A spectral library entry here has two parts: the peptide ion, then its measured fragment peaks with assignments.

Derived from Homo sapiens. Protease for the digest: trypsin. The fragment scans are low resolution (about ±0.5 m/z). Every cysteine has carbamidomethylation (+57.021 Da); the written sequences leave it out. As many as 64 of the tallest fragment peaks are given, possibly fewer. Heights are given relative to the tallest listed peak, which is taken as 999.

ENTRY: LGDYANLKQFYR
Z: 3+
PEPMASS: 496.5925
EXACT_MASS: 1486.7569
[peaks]
{129.15, 999};{130.07, 294};{136.17, 719} "immonium Y";{143.12, 148} "a2+";{147.15, 220};{157.12, 262}
{159.11, 269};{169.11, 302};{171.12, 200} "b2+";{173.09, 170};{175.15, 405} "y1+";{183.22, 169}
{185.15, 237};{187.10, 323};{197.11, 177};{199.15, 241};{201.17, 243};{209.10, 166}
{210.02, 397};{211.15, 198};{213.15, 168};{215.15, 172};{226.08, 182};{227.14, 163}
{233.20, 243};{235.16, 380};{249.18, 168};{251.15, 148};{253.03, 201};{258.19, 168}
{272.17, 155};{284.12, 181};{285.03, 716};{286.07, 249};{304.16, 195};{332.21, 300}
{369.17, 158};{382.18, 168};{383.22, 178};{400.23, 207};{409.24, 166};{410.17, 150}
{446.28, 172};{461.09, 161};{468.15, 154};{475.20, 323};{478.16, 286};{479.23, 322}
{480.14, 195};{488.27, 161};{491.17, 154};{520.21, 175} "b5+ or y8++";{545.29, 239};{546.25, 155}
{556.20, 166};{562.22, 827};{563.28, 249};{602.26, 161};{613.11, 243} "y4+";{661.35, 324}
{687.78, 270} "y11++";{688.29, 268};{731.38, 283};{741.27, 161} "y5+"
//
Reliability: high

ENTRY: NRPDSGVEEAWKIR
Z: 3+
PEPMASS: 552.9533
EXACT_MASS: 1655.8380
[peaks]
{136.08, 25};{142.16, 33};{157.07, 29} "y1-H2O+";{159.08, 30} "immonium W";{175.09, 74} "y1+";{187.14, 135}
{197.18, 43};{205.11, 33};{213.12, 26};{215.12, 93};{260.09, 33};{288.22, 28} "y2+"
{290.11, 86};{314.14, 26};{405.14, 59};{416.26, 48} "y3+";{428.27, 40} "b8++";{428.73, 47}
{446.13, 48};{466.28, 27};{496.72, 26};{514.12, 81};{514.67, 33};{515.25, 37}
{518.26, 31};{520.18, 999} "b10-NH3++";{526.13, 53};{535.40, 26};{544.14, 33};{544.73, 28}
{547.00, 30};{547.52, 37};{599.28, 27};{602.38, 85} "y4+";{603.36, 27} "y4+ 13C";{627.26, 115} "b6+"
{628.26, 49} "b6+ 13C";{631.24, 40};{632.28, 113};{633.34, 41};{662.27, 57};{673.28, 80}
{674.40, 34};{698.37, 34};{726.37, 76} "b7+";{727.37, 37} "b7+ 13C";{742.38, 32};{743.33, 45}
{759.40, 26};{760.35, 129};{761.31, 53};{802.40, 50} "y6+";{803.43, 32} "y6+ 13C";{855.39, 41} "b8+"
{856.39, 29};{890.41, 29};{891.42, 201};{892.41, 82};{894.42, 38};{931.55, 52} "y7+"
{932.46, 30} "y7+ 13C";{984.48, 26} "b9+";{992.45, 106};{993.48, 58}
//
Reliability: high